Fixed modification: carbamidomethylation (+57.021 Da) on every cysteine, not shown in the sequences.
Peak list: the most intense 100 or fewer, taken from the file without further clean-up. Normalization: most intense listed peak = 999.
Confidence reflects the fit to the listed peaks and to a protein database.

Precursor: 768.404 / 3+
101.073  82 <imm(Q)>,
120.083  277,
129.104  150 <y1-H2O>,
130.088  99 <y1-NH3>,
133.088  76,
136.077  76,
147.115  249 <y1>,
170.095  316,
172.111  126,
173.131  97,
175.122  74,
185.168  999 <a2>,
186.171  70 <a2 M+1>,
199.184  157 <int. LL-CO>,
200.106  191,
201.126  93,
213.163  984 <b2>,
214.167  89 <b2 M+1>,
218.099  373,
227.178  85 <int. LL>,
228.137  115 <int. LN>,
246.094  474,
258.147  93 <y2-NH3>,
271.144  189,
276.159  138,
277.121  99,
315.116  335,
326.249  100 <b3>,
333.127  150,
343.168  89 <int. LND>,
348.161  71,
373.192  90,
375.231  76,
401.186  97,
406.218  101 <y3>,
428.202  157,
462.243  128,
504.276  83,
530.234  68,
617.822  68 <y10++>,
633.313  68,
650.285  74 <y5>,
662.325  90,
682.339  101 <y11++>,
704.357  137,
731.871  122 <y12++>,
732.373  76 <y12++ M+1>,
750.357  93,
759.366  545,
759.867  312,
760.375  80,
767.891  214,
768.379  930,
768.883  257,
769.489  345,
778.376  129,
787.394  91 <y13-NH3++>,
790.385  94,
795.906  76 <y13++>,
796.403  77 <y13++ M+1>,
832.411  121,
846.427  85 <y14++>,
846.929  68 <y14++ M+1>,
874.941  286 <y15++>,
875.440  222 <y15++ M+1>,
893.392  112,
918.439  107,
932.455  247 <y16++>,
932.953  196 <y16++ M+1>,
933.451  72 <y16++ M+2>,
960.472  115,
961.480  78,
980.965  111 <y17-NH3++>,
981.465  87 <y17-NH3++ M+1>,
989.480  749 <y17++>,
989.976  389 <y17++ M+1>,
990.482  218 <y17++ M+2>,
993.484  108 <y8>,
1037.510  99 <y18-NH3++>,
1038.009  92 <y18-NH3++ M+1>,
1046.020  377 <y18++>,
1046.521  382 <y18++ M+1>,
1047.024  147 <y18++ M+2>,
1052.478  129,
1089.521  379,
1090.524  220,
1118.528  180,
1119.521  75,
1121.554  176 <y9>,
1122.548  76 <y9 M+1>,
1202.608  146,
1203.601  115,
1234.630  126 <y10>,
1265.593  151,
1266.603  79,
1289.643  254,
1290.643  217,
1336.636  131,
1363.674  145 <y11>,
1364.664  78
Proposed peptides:
  VLLNDGTQVELQNTKEDMQK (confidence 99%)
Mods: none | Chemical formula: C96H163N27O36S | Calculated monoisotopic mass: 2302.1475 Da | Explained intensity: 47% | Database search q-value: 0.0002 | Protein's organism: Brochothrix thermosphacta | Neutral mass: 2302.190 Da | Order taken from the database: V1-L2, N13-K15, E16-D17, M18-Q19
Looks chimeric with: NMSIEQQAEEVEK/2 at m/z 767.87, with b2 246.09, y2 276.16, b3 333.13, y3 375.23, y4 504.28, y6 704.36, y8 960.47, y9 1089.52, y10 1202.61, y11 1289.64

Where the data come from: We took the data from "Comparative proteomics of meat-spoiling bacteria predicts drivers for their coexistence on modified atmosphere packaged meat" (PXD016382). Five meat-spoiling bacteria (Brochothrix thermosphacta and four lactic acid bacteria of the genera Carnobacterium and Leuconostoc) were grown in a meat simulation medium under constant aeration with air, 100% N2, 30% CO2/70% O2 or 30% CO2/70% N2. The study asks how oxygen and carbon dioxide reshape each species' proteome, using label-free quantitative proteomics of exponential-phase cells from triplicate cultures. Recorded for this sample: material: bacterial cells; medium: meat simulation medium; time: exponential growth phase. The digest was prepared with trypsin. Run on Q Exactive HF-X, fragmented with HCD.